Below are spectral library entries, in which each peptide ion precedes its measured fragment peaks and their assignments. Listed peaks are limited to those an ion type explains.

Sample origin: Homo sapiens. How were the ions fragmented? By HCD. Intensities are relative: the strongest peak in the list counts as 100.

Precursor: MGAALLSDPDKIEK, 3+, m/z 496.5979
<peaks>
129.0654,7 int(GA)
129.1022,21 y1-H2O
130.0862,13 y1-NH3
147.1128,18 y1
157.1335,10 int(AL-CO)
161.0740,10 a2
185.1283,10 int(AL)
189.0691,36 b2
199.1803,16 int(LL-CO)
200.1028,46 int(GAA)
227.1747,6 int(LL)
256.1659,13 int(AAL)
258.1440,10 y2-H2O
260.1057,28 b3
276.1548,8 y2
313.1865,37 int(GAAL)
331.1432,9 b4
341.1813,15 int(PDK)
356.2023,8 y6-H2O++
365.2108,40 y6++
389.2409,7 y3
416.2329,8 a5
444.2257,8 b5
454.2656,13 int(PDKI)
466.2382,12 y8++
517.3351,18 y4
522.7818,22 y9++
579.3243,24 y10++
583.3107,12 int(PDKIE)
614.8444,16 y11++
615.3371,9 y5-NH3
632.3609,9 y5
650.3602,10 y12++
678.8714,52 y13++
711.3962,7 y6-H2O
729.4121,100 y6
844.4415,21 y7
931.4713,80 y8
1044.5552,40 y9
</peaks>
Match probability: 99%

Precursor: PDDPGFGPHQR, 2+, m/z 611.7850
<peaks>
155.0809,6 int(PG)
175.1195,9 y1
213.0873,14 b2
303.1774,7 y2
328.1147,65 b3
448.2286,67 y8++
482.1887,7 b5
537.2903,14 y4
594.3086,36 y5
741.3787,13 y6
798.3994,35 y7
895.4534,100 y8
</peaks>
Match probability: 99%

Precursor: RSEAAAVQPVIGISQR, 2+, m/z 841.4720
<peaks>
112.0861,3 imm. R-NH3
157.1074,12 y1-H2O
173.1276,11 int(IS-CO)
175.1180,21 y1
201.1225,16 int(IS)
216.0960,7 int(SQ)
226.1167,8 int(QP)
228.1333,7 int(VQ)
356.1549,7 b3-NH3
373.1805,27 b3
560.3130,7 y5
685.3604,8 b7
813.4165,21 b8
832.4642,33 parent-H2O++
832.9549,100 parent-NH3++
852.4852,3 y8-NH3
869.5207,13 y8
997.5733,9 y9
1009.5402,8 b10
1096.6543,5 y10
1122.6205,10 b11
1167.6730,3 y11
1179.6549,6 b12
1238.7260,3 y12
1264.7279,3 a13
1292.7148,9 b13
1309.7457,13 y13
1438.8054,5 y14
1525.8357,16 y15
</peaks>
Match probability: 99%

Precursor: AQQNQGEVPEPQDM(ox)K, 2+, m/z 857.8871
<peaks>
101.0711,13 imm. Q
183.0783,8 b2-NH3
200.1022,34 b2
243.1109,15 int(QN)
294.1496,9 y2
328.1599,21 b3
409.1832,9 y3
429.1761,7 int(NQGE)
442.2061,16 b4
470.1886,5 int(EPQD)
537.2369,5 y4
616.2723,4 y5-H2O
634.2847,80 y5
860.3799,100 y7
</peaks>
Match probability: 99%